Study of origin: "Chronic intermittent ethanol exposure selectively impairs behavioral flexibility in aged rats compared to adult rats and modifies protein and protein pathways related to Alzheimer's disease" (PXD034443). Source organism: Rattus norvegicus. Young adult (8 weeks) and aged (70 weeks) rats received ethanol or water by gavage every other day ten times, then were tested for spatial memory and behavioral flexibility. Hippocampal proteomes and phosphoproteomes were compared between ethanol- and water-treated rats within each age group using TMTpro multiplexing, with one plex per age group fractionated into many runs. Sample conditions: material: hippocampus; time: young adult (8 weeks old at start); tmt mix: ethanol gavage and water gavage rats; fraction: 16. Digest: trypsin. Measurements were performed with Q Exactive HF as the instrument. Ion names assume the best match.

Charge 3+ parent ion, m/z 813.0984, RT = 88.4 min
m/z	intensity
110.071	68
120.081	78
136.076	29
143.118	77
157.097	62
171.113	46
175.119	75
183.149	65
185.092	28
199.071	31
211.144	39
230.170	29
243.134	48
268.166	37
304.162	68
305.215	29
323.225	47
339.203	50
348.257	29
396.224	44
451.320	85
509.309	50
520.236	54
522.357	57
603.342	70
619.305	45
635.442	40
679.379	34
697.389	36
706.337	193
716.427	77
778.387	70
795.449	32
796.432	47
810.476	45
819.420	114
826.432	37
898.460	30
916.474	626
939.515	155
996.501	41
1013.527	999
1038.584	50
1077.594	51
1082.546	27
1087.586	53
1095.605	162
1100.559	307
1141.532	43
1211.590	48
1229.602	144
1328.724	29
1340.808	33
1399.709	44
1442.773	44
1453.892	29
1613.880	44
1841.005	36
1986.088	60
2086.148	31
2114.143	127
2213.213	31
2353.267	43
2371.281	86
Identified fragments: y9+ = 1013.527; y8+ = 916.474; y10+ = 1100.559; y6+ = 706.337; b11+ = 1095.605; b9+ = 939.515; y11+ = 1229.602; y7+ = 819.420; a2+ = 143.118; y1+ = 175.119; y2+ = 304.162; int PL-CO = 183.149; int VG = 157.097; y4+ = 520.236; b11-H2O+ = 1077.594; b10+ = 1038.584; int PLQ = 339.203; b5+ = 509.309; y11-H2O+ = 1211.590; int LE = 243.134; b2+ = 171.113; b8+ = 810.476; y5+ = 619.305; y13+ = 1399.709; int GPLQ = 396.224; y9-NH3+ = 996.501; int PL = 211.144; b3+ = 268.166; b7+ = 697.389; b7-H2O+ = 679.379; y8-H2O+ = 898.460; int SP = 185.092; y10-H2O+ = 1082.546
Peptide call: IGPLQSTLEVGLESPPLSVSEER, high
Mods: none
Formula: C106H177N27O38
Calculated mass: 2436.2748 Da
Matched intensity: 72%